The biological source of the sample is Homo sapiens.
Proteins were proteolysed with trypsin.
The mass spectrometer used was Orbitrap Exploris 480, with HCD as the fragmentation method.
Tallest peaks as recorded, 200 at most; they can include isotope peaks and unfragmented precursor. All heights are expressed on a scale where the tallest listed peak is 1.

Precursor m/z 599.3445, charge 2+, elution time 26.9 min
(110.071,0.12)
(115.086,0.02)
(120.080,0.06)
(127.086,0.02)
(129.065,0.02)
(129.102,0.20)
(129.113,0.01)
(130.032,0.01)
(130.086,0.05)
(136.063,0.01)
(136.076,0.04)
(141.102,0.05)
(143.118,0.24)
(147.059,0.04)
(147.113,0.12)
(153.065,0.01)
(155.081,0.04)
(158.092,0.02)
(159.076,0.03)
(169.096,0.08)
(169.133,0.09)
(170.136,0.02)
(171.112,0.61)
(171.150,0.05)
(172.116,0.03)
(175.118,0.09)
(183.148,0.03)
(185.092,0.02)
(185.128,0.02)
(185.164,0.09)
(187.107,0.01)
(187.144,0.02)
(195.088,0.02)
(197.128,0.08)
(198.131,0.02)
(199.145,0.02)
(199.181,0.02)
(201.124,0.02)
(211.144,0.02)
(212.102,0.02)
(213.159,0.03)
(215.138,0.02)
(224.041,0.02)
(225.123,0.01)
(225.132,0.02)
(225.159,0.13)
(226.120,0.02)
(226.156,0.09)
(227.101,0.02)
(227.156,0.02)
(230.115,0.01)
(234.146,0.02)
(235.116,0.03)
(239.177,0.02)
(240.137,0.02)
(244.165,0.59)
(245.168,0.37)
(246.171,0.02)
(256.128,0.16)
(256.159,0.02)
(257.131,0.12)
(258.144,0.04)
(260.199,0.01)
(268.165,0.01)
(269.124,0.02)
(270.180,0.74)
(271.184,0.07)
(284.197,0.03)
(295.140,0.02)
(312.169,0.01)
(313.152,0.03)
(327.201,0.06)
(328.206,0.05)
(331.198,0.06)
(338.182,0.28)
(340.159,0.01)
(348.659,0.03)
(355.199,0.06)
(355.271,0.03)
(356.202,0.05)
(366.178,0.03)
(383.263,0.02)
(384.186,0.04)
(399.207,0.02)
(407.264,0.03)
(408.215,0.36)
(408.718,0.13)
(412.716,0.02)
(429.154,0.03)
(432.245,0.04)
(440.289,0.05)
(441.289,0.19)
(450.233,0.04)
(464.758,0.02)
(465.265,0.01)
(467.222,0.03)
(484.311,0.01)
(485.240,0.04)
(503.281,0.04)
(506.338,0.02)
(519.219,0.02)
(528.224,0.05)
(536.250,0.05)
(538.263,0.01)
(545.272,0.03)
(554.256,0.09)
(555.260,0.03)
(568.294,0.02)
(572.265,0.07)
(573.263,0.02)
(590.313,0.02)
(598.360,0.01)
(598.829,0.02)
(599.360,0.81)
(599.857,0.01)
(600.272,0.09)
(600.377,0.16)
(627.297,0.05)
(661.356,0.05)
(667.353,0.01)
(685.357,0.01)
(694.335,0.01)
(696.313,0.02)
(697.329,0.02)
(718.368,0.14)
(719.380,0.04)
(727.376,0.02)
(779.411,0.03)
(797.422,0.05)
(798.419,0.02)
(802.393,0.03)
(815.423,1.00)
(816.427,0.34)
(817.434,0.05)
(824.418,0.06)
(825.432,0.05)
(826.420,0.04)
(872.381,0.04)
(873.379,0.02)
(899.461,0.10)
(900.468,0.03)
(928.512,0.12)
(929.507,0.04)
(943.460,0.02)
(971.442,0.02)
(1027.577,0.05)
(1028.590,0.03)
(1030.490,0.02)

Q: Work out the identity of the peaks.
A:
147.113  y1 +K
244.165  y2 +P
331.198  y3 +S
432.245  y4 +T
503.281  y5 +A
661.356  y7 +GT
718.368  y8 +G
815.423  y9 +P
408.215  y9 2+
928.512  y10 +L
464.758  y10 2+
1027.577  y11 +V
171.112  b2 +AV
270.180  b3 +V
383.263  b4 +L
129.102  y1-H2O
130.086  y1-NH3
226.156  y2-H2O
399.207  y9-H2O 2+
143.118  a2
355.271  a4
127.086  internal PG-CO
155.081  internal PG
159.076  internal GT
171.150  internal VV-CO
183.148  internal LP-CO
185.092  internal SP
185.164  internal VL-CO
199.145  internal VV
211.144  internal LP
212.102  internal PGG
213.159  internal VL
230.115  internal GTA
268.165  internal LPG
313.152  internal PGGT
384.186  internal PGGTA
172.116  b2 isotope
271.184  b3 isotope
408.718  y9 2+ isotope
816.427  y9 isotope
817.434  y9 2nd isotope
929.507  y10 isotope
1028.590  y11 isotope

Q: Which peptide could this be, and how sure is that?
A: AVVLPGGTATSPK
Chance of being right: 99%

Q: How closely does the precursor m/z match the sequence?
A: Theory gives m/z 599.3455; the error is then -1.7 ppm.